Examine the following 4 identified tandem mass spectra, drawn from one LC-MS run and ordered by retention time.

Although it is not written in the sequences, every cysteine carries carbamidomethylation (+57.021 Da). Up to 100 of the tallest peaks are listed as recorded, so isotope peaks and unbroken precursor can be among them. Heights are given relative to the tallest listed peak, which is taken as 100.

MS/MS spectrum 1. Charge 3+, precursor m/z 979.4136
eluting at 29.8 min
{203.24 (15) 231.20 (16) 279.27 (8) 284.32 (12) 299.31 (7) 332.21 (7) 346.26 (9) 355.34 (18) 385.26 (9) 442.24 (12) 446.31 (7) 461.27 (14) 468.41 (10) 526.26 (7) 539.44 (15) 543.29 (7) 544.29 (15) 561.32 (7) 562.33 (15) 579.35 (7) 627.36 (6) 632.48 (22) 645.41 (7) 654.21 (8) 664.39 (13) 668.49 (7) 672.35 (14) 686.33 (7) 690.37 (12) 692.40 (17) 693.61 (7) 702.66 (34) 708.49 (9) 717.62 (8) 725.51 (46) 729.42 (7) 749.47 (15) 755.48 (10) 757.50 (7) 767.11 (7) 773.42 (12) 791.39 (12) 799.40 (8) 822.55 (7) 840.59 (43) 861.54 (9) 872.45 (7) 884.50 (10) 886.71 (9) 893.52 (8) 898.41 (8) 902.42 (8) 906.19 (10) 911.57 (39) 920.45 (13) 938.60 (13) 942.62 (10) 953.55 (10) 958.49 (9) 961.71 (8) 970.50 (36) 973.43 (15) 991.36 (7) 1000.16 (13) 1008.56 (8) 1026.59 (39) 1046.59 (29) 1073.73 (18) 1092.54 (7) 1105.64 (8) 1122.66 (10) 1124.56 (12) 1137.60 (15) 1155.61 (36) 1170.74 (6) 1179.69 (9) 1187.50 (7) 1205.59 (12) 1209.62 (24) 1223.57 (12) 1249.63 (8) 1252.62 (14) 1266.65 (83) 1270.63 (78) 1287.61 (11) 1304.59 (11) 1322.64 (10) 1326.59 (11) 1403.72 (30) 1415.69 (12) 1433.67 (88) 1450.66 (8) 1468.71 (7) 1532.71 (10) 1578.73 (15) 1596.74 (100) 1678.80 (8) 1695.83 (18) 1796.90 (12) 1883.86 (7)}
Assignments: 284.32: y2, 355.34: y3, 468.41: y4, 539.44: y5, 668.49: y6, 725.51: y7, 840.59: y8, 911.57: y9, 1026.59: y10, 1155.61: y11, 1270.63: y12, 1433.67: y13, 717.62: y13^2, 1596.74: y14, 1695.83: y15, 1796.90: y16, 1883.86: y17, 942.62: y17^2, 1000.16: y18^2, 1073.73: y19^2, 231.20: b2, 346.26: b3, 461.27: b4, 562.33: b5, 690.37: b6, 791.39: b7, 938.60: b8, 822.55: y8-18, 893.52: y9-18, 1008.56: y10-18, 1137.60: y11-18, 1252.62: y12-18, 1415.69: y13-18, 1578.73: y14-18, 1678.80: y15-17, 544.29: b5-18, 672.35: b6-18, 773.42: b7-18, 920.45: b8-18, 1223.57: b11-18, 1322.64: b12-18, 203.24: a2, 708.49: y7-17 or y13-18^2
Likeliest peptide: TEDDTQTFN[Deamidated]STVYYDEDADGEAIAHK
Reliability: good
Explained intensity: 56%
Cleavages seen: 23 of 25
Order taken from the database: T1-E2, H25-K26

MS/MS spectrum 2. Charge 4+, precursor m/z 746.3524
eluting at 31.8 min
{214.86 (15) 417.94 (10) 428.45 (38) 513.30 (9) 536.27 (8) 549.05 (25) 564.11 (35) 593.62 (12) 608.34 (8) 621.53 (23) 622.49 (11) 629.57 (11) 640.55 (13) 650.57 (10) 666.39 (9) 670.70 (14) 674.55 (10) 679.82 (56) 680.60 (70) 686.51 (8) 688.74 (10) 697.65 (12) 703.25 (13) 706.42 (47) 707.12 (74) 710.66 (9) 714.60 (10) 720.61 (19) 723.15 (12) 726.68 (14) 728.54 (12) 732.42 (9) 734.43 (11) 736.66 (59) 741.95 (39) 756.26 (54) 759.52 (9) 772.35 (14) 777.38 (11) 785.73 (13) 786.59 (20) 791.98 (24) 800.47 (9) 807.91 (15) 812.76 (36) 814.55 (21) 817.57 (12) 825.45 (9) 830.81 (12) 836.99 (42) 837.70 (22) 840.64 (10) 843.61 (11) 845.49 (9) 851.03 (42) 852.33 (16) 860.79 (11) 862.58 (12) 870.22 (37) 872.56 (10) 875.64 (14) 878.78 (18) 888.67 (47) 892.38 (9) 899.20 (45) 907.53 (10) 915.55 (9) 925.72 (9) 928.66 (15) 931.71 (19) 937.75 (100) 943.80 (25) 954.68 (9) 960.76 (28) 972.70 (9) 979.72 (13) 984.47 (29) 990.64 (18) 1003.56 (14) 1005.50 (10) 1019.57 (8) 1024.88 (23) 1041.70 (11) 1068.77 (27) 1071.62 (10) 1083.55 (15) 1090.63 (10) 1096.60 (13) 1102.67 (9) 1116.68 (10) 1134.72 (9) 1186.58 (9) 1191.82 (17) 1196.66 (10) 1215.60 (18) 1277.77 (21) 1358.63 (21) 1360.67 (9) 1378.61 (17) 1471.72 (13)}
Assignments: 428.45: y3, 214.86: y3^2, 640.55: y5, 777.38: y6, 417.94: y7^2, 564.11: y9^2, 706.42: y12^2, 756.26: y13^2, 812.76: y14^2, 870.22: y15^2, 943.80: y16^2, 836.99: y21^3, 899.20: y22^3, 513.30: b8^2, 1096.60: b9, 1358.63: b11, 679.82: b11^2, 1471.72: b12, 736.66: b12^2, 814.55: b14^2, 928.66: b16^2, 1277.77: b22^2, 741.95: precursor-18^4
Likeliest peptide: TADWHEREAFDLVGIDYEGHPDPRR with an M+1 precursor
Reliability: firm
Explained intensity: 34%
Cleavages seen: 14 of 24
Order taken from the database: T1-D3, H5-E8, I15-D16, Y17-E18, P21-D22, P23-R25

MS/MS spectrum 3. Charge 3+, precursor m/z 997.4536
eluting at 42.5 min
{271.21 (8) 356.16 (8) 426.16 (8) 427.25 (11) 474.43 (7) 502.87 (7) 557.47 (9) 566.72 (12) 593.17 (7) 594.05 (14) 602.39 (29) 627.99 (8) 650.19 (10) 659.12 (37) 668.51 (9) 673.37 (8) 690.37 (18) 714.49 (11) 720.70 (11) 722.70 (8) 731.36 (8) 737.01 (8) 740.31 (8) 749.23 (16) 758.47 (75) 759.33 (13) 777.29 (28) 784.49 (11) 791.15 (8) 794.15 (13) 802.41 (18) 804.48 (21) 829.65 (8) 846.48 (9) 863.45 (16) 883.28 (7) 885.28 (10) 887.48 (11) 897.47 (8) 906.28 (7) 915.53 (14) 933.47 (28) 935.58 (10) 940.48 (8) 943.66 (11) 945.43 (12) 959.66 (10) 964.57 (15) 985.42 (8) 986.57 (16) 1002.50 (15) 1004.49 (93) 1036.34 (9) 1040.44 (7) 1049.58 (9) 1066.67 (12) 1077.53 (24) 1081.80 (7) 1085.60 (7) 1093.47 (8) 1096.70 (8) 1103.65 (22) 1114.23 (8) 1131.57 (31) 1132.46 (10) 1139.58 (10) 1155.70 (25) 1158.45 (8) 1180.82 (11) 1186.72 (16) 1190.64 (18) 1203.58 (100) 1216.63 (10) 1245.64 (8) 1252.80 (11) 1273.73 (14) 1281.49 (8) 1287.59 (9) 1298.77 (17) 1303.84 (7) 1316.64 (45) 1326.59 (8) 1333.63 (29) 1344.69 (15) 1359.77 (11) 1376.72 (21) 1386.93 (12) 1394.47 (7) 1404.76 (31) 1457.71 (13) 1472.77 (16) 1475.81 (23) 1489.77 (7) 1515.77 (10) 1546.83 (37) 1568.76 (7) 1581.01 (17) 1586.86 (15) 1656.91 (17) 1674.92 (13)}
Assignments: 474.43: y4, 804.48: y7, 933.47: y8, 1004.49: y9, 502.87: y9^2, 1103.65: y10, 1333.63: y12, 1404.76: y13, 1475.81: y14, 1546.83: y15, 1674.92: y16, 777.29: b7, 1203.58: b11, 1316.64: b12, 659.12: b12^2, 1515.77: b14, 758.47: b14^2, 1586.86: b15, 794.15: b15^2, 915.53: y8-18, 986.57: y9-18, 1656.91: y16-18, 1568.76: b15-18, 935.58: b18-18^2, 846.48: a8, 673.37: b6-17 or y6-17, 690.37: b6 or y6
Likeliest peptide: M[Oxidation]IN[Deamidated]GEQSPEEAIQAAAETVAENTDRDLA
Reliability: good
Also possible: M[Oxidation]INGEQ[Deamidated]SPEEAIQAAAETVAENTDRDLA - speculative
Same sequence; the site is what is uncertain.
Explained intensity: 47%
Cleavages seen: 12 of 27
Order taken from the database: M1-S7, P8-A11, E17-T18, N22-D24, R25-A28

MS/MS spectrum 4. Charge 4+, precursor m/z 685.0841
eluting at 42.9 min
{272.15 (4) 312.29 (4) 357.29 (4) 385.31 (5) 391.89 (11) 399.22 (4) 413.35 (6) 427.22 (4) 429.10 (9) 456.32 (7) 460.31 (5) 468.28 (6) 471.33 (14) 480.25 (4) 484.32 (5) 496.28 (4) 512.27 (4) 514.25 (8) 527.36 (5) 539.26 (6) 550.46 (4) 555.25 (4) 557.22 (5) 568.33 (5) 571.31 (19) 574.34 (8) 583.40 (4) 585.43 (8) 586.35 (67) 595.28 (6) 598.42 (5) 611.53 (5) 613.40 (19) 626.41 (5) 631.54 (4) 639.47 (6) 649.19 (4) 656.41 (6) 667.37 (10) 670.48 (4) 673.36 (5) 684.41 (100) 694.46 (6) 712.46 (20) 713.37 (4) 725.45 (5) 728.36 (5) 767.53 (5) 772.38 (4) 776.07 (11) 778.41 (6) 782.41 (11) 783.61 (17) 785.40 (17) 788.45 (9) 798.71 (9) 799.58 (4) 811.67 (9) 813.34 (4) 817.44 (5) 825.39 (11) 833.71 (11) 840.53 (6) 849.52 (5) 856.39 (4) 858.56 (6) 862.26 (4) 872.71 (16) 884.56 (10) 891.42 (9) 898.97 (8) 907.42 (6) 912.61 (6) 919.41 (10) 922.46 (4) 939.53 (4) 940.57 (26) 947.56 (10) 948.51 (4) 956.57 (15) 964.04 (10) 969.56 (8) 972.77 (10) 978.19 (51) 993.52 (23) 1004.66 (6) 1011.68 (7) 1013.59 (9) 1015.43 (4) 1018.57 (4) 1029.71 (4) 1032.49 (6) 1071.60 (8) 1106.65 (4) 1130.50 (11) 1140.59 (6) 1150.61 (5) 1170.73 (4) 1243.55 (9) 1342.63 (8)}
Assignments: 272.15: y2, 471.33: y4, 586.35: y5, 782.41: y7, 391.89: y7^2, 993.52: y9, 1140.59: y10, 639.47: y11^2, 833.71: y14^2, 898.97: y15^2, 956.57: y16^2, 312.29: b3, 399.22: b4, 514.25: b5, 613.40: b6, 712.46: b7, 940.57: b9, 1071.60: b10, 1170.73: b11, 872.71: b15^2, 978.19: b17^2, 568.33: y5-18, 667.37: y6-18, 496.28: b5-18, 595.28: b6-18, 694.46: b7-18, 922.46: b9-18, 713.37: b7 iso1
Likeliest peptide: TPLSDVVLDMVCEHFPNPVDAQPR with an M+1 precursor
Reliability: firm
Explained intensity: 40%
Cleavages seen: 16 of 23
Order taken from the database: T1-L3, C12-E13, P16-N17, P18-V19, A21-Q22, P23-R24

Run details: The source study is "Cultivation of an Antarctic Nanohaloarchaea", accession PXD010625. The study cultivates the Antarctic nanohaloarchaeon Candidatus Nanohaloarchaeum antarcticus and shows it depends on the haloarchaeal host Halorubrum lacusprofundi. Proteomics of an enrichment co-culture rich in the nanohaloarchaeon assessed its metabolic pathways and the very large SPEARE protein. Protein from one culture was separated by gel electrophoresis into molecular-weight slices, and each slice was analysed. The enzyme used for digestion was trypsin. Instrument used: Orbitrap Fusion Lumos. Fragments were measured at unit resolution, so match them within 0.5 m/z.